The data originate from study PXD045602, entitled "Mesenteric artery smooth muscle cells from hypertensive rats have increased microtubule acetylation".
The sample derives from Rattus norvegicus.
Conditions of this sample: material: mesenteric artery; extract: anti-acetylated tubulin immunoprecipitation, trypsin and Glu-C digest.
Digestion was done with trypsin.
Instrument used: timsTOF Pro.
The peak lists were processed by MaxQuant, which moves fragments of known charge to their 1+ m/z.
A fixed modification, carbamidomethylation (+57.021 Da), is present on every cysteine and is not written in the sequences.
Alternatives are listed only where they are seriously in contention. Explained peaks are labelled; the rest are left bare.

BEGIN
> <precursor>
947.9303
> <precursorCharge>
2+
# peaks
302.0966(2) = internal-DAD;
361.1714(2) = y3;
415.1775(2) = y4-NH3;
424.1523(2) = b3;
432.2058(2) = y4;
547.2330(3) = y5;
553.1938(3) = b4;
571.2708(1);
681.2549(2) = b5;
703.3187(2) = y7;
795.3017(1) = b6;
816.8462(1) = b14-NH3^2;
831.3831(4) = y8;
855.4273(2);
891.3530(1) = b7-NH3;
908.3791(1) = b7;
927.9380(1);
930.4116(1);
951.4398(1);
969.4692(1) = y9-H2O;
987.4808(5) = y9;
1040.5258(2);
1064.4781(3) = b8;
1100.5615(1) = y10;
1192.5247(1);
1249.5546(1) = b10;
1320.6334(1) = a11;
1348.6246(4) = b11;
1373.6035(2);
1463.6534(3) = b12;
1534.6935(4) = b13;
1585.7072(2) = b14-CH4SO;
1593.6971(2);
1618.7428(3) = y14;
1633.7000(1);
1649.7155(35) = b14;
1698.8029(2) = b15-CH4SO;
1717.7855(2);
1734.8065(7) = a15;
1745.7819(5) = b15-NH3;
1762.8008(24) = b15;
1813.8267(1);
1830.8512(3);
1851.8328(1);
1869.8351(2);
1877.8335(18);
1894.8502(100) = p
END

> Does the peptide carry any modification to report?
Modified: yes (oxidation on M3).

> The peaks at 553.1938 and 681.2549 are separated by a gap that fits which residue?
Difference 128.0611, in line with glutamine (Q) (residue mass 128.0586).

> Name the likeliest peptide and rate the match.
FEM[Oxidation]EQNLRQGVDADIN, probability 99%